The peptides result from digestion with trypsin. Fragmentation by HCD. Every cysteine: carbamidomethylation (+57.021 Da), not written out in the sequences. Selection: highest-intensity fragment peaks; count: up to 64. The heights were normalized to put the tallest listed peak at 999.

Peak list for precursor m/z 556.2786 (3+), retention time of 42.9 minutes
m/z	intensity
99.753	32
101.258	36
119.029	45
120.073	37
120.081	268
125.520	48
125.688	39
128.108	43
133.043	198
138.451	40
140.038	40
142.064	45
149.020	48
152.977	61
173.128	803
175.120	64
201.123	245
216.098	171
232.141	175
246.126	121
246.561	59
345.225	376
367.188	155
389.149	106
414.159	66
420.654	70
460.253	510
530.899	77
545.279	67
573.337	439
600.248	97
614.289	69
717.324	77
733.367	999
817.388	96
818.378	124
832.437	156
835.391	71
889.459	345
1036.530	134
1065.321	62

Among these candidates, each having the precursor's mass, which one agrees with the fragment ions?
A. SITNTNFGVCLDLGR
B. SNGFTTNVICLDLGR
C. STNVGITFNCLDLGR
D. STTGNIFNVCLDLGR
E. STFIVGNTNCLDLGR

SITNTNFGVCLDLGR, labeled A. Ion matches (b and y): 12 for A, 7 for B, 7 for C, 9 for D and 7 for E.

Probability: 99%
Identified fragments:
ion	m/z
immonium F	120.081
immonium C(cam)	133.043
a2	173.128
y1	175.120
b2	201.123
int. TN	216.098
y2	232.141
y3	345.225
y6 2+	367.188
int. CLD	389.149
y4	460.253
y5	573.337
y6	733.367
b8-H2O	817.388
y7	832.437
b8	835.391
y8	889.459
y9	1036.530